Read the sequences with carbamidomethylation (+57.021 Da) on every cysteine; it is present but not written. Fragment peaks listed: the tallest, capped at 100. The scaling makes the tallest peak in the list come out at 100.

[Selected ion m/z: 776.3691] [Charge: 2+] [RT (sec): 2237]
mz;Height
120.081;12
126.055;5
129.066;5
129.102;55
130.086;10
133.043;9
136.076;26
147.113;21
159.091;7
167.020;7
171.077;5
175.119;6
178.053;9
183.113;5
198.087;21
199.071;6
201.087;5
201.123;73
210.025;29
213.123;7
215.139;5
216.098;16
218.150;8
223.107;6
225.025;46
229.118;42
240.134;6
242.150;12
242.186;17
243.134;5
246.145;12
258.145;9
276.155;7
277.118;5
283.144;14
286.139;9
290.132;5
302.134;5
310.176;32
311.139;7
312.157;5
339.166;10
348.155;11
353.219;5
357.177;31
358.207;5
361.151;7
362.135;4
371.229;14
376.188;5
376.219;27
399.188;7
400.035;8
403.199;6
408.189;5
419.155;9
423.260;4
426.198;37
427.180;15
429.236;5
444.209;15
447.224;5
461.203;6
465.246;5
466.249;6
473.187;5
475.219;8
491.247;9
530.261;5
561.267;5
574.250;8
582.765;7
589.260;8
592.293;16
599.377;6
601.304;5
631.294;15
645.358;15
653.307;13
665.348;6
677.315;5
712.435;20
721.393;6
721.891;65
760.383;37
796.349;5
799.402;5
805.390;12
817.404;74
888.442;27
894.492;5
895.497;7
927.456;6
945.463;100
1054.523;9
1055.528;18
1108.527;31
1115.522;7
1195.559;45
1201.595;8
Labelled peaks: internal GA (129.066) | y1-H2O (129.102) | y1-NH3 (130.086) | immonium Y (136.076) | y1 (147.113) | internal QS-H2O (198.087) | a2 (201.123) | internal QS (216.098) | y2 (218.150) | b2 (229.118) | internal LQ (242.150) | b3-H2O (339.166) | b3 (357.177) | y4-H2O (358.207) | y4 (376.219) | b4-H2O (426.198) | b4-NH3 (427.180) | b4 (444.209) | y5 (491.247) | b5-H2O (589.260) | y6 (592.293) | y14-H2O^2 (653.307) | y8 (760.383) | y9 (817.404) | y10 (888.442) | y11-H2O (927.456) | y11 (945.463) | y12 (1108.527) | y13 (1195.559)
Ranking: {"DLQSYGAGPATN(deam)GTAK": "99%"}
Modified residues: deamidation on N12
Molecular formula: C65H102N18O26
Monoisotopic mass: 1550.7213 Da
Precursor mass error: +1.5 ppm
Backbone bonds with an ion: 12 of 15
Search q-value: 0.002
Protein: Elongation factor 1-beta (PLOB_00012281, A0ABN8QYQ3)
Location: 75-90
Observed mass: 1550.724 Da

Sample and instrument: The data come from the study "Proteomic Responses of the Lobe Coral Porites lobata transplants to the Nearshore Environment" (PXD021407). The sample comes from Porites lobata. Sample conditions: material: coral fragment; extract: host S9 post-mitochondrial protein fraction, tryptic digest. Peptides were generated by digestion with trypsin. Data were collected with HCD fragmentation on Q Exactive.